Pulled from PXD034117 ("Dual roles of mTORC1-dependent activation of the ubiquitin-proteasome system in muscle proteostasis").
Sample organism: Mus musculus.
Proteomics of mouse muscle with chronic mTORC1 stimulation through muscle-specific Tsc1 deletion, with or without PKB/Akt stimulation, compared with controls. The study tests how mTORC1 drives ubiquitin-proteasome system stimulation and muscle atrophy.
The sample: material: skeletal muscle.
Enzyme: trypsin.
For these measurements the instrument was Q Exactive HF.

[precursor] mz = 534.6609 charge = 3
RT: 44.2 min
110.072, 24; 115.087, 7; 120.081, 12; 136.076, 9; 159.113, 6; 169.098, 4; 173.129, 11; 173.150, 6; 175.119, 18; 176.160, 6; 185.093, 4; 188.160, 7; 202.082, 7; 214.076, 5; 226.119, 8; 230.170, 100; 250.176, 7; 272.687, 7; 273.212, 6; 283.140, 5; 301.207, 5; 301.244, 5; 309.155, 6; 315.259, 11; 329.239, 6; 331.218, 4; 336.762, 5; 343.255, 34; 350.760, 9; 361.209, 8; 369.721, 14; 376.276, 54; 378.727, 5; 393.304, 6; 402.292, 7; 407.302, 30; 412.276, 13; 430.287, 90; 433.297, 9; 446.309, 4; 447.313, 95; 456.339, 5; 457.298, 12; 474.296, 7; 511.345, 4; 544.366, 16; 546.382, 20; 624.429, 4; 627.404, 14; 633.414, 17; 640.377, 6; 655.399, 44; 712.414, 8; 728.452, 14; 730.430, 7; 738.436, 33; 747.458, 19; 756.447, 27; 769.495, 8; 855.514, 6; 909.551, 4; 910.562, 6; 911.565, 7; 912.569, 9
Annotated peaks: y1 376.276 | y2 447.313 | y3 546.382 | y4 633.414 | y5 747.458 | b1 343.255 | b2 430.287 | b4 655.399 | b5 756.447 | b6 855.514 | y5-NH3 730.430 | b2-H2O 412.276 | b5-H2O 738.436 | a1 315.259 | a2 402.292 | a4 627.404 | a5 728.452 | int SP 185.093 | int NS 202.082 | int PQ 226.119 | whole tag 230.170
Hits:
#1 (tmt)-LSPQTVNSVAK(tmt) 99%
Monoisotopic mass: 1600.9554 Da
Precursor error: +3.4 ppm
Backbone bonds with an ion: 9 of 10
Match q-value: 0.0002
Organism: Mus musculus
Neutral mass: 1600.961 Da
Order not shown by the fragments: P3-Q4